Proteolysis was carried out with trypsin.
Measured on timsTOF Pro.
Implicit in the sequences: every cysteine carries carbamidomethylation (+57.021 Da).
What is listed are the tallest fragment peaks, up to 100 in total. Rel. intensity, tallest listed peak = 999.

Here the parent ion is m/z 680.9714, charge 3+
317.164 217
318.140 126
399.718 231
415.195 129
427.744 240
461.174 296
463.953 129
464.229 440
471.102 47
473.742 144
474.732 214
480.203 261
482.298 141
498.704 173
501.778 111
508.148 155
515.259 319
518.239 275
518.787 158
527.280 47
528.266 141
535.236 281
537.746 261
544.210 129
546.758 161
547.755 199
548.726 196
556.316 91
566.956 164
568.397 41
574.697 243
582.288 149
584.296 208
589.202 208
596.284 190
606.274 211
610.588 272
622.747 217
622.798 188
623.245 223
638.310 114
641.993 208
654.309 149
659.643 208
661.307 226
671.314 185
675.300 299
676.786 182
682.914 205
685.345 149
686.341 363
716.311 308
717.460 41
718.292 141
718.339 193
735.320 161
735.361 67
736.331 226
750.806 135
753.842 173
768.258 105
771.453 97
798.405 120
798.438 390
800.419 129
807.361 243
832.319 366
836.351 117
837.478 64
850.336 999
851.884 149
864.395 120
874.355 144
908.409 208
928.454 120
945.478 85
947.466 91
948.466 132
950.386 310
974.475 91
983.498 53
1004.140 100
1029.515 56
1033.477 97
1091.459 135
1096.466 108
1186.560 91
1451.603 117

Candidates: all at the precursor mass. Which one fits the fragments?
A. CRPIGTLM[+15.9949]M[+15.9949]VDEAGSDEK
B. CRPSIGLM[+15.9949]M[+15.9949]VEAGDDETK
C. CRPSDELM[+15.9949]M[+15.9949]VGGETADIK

Option A. Compare the matched b and y ions: 15 for A, 1 for B and 0 for C.

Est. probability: 99%
Annotation: b7++ 399.718, b8-H2O++ 464.229, internal PIGTL 482.298, b4 527.280, y5 535.236, b9-H2O++ 537.746, b9++ 546.758, y10++ 548.726, b5 584.296, b10++ 596.284, y6 606.274, prec-CH4SO+++ 659.643, prec-NH3+++ 675.300, b6 685.345, y7-NH3 718.292, y7 735.320, b13++ 753.842, b7 798.438, y8-H2O 832.319, y8 850.336, b8-NH3 928.454, b8 945.478, y10 1096.466